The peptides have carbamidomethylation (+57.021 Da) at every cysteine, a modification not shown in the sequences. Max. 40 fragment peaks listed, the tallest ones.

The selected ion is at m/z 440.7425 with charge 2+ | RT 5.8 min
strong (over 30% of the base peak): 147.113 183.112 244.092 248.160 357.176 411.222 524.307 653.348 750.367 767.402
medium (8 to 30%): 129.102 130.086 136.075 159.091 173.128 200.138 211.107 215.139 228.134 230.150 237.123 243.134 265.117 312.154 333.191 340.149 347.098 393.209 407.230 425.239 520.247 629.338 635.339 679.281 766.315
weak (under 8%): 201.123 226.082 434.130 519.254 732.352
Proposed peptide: LNEIYTK, probability 99%
Modifications: none
Calculated monoisotopic mass: 879.4702 Da
Precursor error: +0.3 ppm
Backbone bonds with an ion: 5 of 6
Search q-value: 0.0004
Observed mass: 879.470 Da
Residues whose order the peaks leave open: L1-N2
Labelled peaks:
147.113 → y(1)
248.160 → y(2)
411.222 → y(3)
524.307 → y(4)
653.348 → y(5)
228.134 → b(2)
357.176 → b(3)
129.102 → y(1)-H2O
130.086 → y(1)-NH3
230.150 → y(2)-H2O
393.209 → y(3)-H2O
635.339 → y(5)-H2O
750.367 → y(6)-NH3
211.107 → b(2)-NH3
340.149 → b(3)-NH3
200.138 → a(2)
215.139 → internal EI-CO
226.082 → internal NE-H2O
237.123 → internal YT-CO
243.134 → internal EI
244.092 → internal NE
265.117 → internal YT
136.075 → imm Y

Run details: Enzymatic digestion was performed using trypsin. Run on Orbitrap Fusion Lumos.